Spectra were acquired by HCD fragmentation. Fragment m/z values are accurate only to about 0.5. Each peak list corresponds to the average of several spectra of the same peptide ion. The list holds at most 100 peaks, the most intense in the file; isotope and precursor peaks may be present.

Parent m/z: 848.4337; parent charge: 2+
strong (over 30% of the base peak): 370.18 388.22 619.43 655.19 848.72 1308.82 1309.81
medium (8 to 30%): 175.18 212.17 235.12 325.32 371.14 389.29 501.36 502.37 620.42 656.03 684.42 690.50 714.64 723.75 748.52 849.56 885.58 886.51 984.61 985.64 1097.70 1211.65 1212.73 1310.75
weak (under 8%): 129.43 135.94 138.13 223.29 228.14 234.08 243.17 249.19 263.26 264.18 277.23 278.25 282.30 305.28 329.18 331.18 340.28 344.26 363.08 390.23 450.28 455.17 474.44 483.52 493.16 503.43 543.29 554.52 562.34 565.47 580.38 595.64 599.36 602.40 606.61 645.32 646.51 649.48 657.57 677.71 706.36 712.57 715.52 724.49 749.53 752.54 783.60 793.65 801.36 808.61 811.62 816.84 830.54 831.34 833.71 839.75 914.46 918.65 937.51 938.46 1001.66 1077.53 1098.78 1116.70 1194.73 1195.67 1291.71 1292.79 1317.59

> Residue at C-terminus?
It is arginine (R).

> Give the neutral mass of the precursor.
1694.853 Da. Working: subtract the proton mass 1.00728 from the m/z, then multiply by 2.

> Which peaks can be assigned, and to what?
175.18 y1 +R, 619.43 y5, 748.52 y6 +E, 885.58 y7 +H, 984.61 y8 +V, 1097.70 y9 +I, 1211.65 y10 +N, 1308.82 y11 +P, 655.19 y11++, 723.75 y12++ +H, 388.22 b3 +SYH, 599.36 b5 +PN, 811.62 b7 +IV, 1077.53 b9 +HE, 602.40 y5-NH3, 1194.73 y10-NH3, 1291.71 y11-NH3, 714.64 y12-H2O++, 370.18 b3-H2O, 684.42 a6, 371.14 b3-H2O isotope, 389.29 b3 isotope, 620.42 y5 isotope, 749.53 y6 isotope, 886.51 y7 isotope, 985.64 y8 isotope, 1098.78 y9 isotope, 1195.67 y10-NH3 isotope, 1212.73 y10 isotope, 1292.79 y11-NH3 isotope, 1309.81 y11 isotope

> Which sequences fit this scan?
  SYHPNIVHEPAIYR (0.99)

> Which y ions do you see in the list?
y1, y5, y6, y7, y8, y9, y10, y11 and y12.